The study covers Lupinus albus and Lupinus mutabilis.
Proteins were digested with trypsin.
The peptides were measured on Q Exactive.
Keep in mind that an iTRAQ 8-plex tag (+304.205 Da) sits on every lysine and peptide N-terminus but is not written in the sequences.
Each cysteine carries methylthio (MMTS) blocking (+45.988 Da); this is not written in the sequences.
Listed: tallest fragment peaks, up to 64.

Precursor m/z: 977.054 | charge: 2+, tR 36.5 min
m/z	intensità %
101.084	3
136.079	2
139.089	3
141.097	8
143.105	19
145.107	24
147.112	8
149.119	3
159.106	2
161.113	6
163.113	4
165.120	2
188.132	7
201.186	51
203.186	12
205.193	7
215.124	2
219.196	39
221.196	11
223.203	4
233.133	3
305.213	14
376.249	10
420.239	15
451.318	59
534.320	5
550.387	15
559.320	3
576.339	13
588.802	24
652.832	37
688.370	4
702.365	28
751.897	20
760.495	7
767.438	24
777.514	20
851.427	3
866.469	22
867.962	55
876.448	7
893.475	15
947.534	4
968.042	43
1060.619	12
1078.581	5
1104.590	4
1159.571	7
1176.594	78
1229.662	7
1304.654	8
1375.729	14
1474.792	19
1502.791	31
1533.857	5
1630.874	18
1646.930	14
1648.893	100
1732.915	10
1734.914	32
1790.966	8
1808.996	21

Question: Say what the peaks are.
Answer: 305.213 [cleaved tag] | 420.239 [b1] | 451.318 [y1] | 550.387 [y2] | 576.339 [b2] | 588.802 [b8++] | 652.832 [b9++] | 702.365 [b10++] | 751.897 [b11++] | 767.438 [y11++] | 777.514 [y4] | 876.448 [b5-NH3] | 893.475 [b5] | 968.042 [prec-H2O++] | 1159.571 [b8-NH3] | 1176.594 [b8] | 1304.654 [b9] | 1474.792 [a11] | 1502.791 [b11] | 1533.857 [y11]

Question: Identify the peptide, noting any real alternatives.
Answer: DRGPYPADQVVK
Estimated probability: 99%
Next best: -

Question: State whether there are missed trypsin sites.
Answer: The enzyme failed to cut after R2, giving a count of 1.

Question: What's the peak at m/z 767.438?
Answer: m/z 767.438 corresponds to y11++, i.e. the last 11 residues (RGPYPADQVVK), charge 2+.

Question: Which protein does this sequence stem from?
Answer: Putative nucleophile aminohydrolase (Lalb_Chr20g0109741, A0A6A5N1S0, Lupinus albus), residues 119 to 130 (not unique: other genes encoding it, 5).